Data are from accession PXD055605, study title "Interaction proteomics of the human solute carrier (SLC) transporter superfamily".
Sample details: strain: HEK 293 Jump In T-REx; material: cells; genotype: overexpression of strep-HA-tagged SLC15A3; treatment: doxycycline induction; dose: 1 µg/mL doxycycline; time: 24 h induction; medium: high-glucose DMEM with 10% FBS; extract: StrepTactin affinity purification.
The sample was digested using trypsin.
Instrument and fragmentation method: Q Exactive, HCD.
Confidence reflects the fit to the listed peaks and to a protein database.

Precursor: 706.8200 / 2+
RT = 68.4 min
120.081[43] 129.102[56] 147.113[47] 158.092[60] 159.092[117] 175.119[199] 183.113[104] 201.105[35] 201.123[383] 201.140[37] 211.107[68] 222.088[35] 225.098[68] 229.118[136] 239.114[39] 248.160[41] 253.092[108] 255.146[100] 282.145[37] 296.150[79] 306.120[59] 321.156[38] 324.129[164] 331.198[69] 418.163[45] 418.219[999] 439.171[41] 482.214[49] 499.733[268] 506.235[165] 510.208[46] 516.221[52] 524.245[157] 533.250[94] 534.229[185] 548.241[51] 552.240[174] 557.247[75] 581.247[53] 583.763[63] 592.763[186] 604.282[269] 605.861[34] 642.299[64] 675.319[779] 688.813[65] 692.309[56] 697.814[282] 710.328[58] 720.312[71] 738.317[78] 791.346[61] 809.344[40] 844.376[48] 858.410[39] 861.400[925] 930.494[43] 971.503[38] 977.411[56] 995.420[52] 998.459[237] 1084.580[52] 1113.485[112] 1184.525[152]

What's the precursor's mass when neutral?
1411.625 Da, from (m/z − 1.00728) × 2.

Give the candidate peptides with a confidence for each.
EVADHWAADGWR (prob. 99%)

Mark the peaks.
- y3, 418.22
- y7, 861.40
- y6, 675.32
- a2, 201.12
- precursor-18^2+, 697.81
- y5, 604.28
- y8^2+, 499.73
- y8, 998.46
- y1, 175.12
- y10^2+, 592.76
- b5-18, 534.23
- b5, 552.24
- internal-ADH, 324.13
- a5, 524.25
- y10, 1184.53
- b2, 229.12
- imm W, 159.09
- y9, 1113.49
- internal-DH, 253.09
- y4, 533.25
- b6, 738.32
- y9^2+, 557.25
- b6-18, 720.31
- internal-DH-28, 225.10
- b2-18, 211.11
- y11^2+, 642.30
- y10-18^2+, 583.76
- b7-18, 791.35
- y1-17, 158.09
- a6, 710.33
- b9-18, 977.41
- b9, 995.42
- y4-17, 516.22
- y9-18^2+, 548.24
- y7-17, 844.38
- internal-ADHW, 510.21
- internal-DHW, 439.17
- b3-18, 282.15

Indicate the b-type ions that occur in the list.
b2, b5, b6 and b9.

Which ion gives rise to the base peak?
The ion y3 gives the peak at m/z 418.219; it corresponds to the last 3 residues (GWR), charge 1+.

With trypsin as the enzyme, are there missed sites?
There are none.